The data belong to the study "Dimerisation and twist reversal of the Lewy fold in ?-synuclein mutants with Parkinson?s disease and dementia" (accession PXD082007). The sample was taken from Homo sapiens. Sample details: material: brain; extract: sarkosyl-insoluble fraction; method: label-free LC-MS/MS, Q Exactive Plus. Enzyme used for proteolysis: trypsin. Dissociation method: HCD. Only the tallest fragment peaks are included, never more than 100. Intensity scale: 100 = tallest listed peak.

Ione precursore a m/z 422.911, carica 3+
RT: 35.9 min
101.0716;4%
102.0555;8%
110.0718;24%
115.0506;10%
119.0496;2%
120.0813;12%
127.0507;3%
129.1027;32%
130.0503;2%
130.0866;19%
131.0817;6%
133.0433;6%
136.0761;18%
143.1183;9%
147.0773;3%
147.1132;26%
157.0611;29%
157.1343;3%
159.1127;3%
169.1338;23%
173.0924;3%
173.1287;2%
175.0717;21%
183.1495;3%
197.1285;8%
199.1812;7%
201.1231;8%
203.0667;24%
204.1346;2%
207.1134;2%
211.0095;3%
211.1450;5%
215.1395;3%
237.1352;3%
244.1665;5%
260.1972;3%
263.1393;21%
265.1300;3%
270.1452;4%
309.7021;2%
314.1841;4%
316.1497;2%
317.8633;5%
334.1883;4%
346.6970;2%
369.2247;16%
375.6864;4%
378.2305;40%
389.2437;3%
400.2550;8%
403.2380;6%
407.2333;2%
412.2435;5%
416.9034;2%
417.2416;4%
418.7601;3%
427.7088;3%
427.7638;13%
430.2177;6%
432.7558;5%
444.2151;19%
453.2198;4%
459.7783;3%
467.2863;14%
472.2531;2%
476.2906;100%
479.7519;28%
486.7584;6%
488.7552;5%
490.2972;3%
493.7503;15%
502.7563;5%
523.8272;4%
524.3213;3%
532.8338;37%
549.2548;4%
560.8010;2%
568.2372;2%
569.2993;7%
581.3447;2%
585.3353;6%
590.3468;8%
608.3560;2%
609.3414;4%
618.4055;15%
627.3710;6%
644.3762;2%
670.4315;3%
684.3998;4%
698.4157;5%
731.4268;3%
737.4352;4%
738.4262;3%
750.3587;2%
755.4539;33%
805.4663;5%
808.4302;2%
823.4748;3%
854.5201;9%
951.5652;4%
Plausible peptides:
  SDLPVHTRTLK	confident
PTMs: none
Elemental formula: C55H95N17O17
Intensity explained: 56%
Backbone bonds with an ion: 8 of 10
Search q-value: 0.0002
Organism: Homo sapiens
Order not shown by the fragments: T7-T9
Assignments: 476.2906 is y8++ | 378.2305 is y6++ | 532.8338 is y9++ | 755.4539 is y6+ | 129.1027 is y1-H2O+ | 147.1132 is y1+ | 203.0667 is b2+ | 110.0718 is H immonium | 169.1338 is internal PV-CO | 175.0717 is a2+ | 130.0866 is y1-NH3+ | 369.2247 is y6-H2O++ | 467.2863 is y8-H2O++ | 427.7638 is y7++ | 854.5201 is y7+ | 197.1285 is internal PV | 590.3468 is y10++ | 317.8633 is y8+++ | 211.1450 is internal LP | 523.8272 is y9-H2O++ | 951.5652 is y8+ | 737.4352 is y6-H2O+ | 334.1883 is internal PVH | 524.3213 is y9-NH3++ | 183.1495 is internal LP-CO | 237.1352 is internal VH | 418.7601 is y7-H2O++ | 260.1972 is y2+ | 738.4262 is y6-NH3+ | 215.1395 is internal TL | 416.9034 is prec-H2O+++ | 309.7021 is y5++ | 581.3447 is y10-H2O++ | 316.1497 is b3+